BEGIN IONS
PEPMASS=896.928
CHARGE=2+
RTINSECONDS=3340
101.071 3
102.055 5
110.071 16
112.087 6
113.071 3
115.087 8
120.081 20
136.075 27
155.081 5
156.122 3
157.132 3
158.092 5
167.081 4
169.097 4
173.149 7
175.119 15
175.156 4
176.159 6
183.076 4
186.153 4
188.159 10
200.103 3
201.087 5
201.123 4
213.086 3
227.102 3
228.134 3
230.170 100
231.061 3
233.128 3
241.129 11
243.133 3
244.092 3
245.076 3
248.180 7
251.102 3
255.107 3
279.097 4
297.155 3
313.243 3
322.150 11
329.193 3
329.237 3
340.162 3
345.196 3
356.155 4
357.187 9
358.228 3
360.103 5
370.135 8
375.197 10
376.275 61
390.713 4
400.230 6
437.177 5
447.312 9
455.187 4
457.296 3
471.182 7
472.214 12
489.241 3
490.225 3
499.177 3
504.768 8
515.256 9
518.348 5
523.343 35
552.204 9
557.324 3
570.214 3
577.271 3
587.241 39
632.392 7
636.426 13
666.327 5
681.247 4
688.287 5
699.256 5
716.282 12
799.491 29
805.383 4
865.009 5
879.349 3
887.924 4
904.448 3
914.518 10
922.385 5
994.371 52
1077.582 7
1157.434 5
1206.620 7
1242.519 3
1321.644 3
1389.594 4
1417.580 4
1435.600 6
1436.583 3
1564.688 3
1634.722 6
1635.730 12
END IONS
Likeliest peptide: (ac)-GTRDDEYDYLFK(tmt)
Est. probability: 0.99
Modifications: acetylation on the N-terminus and a TMT 6/10/11-plex tag on K12; Matched intensity: 60%; Order not fixed by the main ion series: G1-T2
Interpreted peaks: 230.170 [intact tag], 376.275 [y1], 994.371 [b8], 587.241 [b5], 523.343 [y2], 799.491 [y4], 136.075 [immonium Y], 120.081 [immonium F], 636.426 [y3], 472.214 [b4], 716.282 [b6], 914.518 [y5], 357.187 [b3], 1206.620 [y7], 1077.582 [y6], 112.087 [immonium R-NH3], 201.087 [b2], 102.055 [immonium E], 699.256 [b6-NH3], 1157.434 [b9], 360.103 [int(DDE)], 688.287 [a6], 1389.594 [a11], 455.187 [b4-NH3], 279.097 [int(YD)], 183.076 [b2-H2O], 1417.580 [b11], 887.924 [parent-H2O²⁺], 570.214 [b5-NH3], 245.076 [int(DE)], 251.102 [int(YD-CO)], 231.061 [int(DD)], 1321.644 [y8], 340.162 [b3-NH3], 879.349 [b7], 329.193 [a3]

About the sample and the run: Species of origin: Mus musculus. Experimental condition: material: CD4+ T cell blasts; extract: streptavidin affinity purification; mixed: p110δ-AviTag vs control pull-down, unstimulated vs TCR-stimulated. Digestion of the proteins employed trypsin. The instrument in this experiment was Q Exactive Plus; ions were fragmented by HCD.